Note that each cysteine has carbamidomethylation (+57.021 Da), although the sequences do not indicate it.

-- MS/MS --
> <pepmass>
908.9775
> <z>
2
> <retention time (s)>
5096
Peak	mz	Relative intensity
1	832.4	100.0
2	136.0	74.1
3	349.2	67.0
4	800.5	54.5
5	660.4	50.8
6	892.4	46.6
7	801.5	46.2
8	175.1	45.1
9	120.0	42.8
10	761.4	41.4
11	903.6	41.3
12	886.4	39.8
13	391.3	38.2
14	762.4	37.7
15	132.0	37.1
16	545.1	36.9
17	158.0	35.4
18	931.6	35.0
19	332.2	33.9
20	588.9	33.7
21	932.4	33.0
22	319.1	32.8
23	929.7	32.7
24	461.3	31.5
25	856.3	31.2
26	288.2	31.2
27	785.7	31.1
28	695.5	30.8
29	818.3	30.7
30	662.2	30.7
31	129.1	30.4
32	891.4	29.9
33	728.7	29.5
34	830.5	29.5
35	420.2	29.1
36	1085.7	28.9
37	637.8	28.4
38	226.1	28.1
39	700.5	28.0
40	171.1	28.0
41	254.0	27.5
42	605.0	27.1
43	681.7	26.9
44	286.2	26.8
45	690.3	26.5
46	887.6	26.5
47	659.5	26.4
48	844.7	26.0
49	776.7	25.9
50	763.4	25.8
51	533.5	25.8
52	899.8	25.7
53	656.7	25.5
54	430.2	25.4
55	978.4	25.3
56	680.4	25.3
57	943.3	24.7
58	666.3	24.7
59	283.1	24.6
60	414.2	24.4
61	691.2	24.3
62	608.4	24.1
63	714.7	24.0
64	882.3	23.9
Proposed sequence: AAGFTDPLLVAANDGVGTK - 0.90
Modified residues: none; Calculated mass: 1815.9367 Da
What each peak is: 120.0 -> immonium F; 129.1 -> y1-H2O; 420.2 -> a5; 430.2 -> b5-H2O; 461.3 -> y5; 660.4 -> b7; 690.3 -> y7; 761.4 -> y8; 832.4 -> y9; 886.4 -> b9; 887.6 -> b9 M+1; 899.8 -> prec-H2O^2; 931.6 -> y10

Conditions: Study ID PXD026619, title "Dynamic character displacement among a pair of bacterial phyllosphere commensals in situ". Species in the dataset: Rhizobium sp. Leaf68 and Sphingomonas sp. Leaf257. Two leaf commensal bacteria, Sphingomonas Leaf257 and Rhizobium Leaf68, were recovered from Arabidopsis phyllosphere after mono- or co-colonization and their proteomes compared. Growth on agar served as a reference to in planta conditions. The aim was to test whether co-occurrence shifts proteome allocation. The protease here was trypsin. The fragmentation method was HCD, and the measurements were made on Orbitrap Fusion. Fragment masses are of low resolution, good to about 0.5 m/z.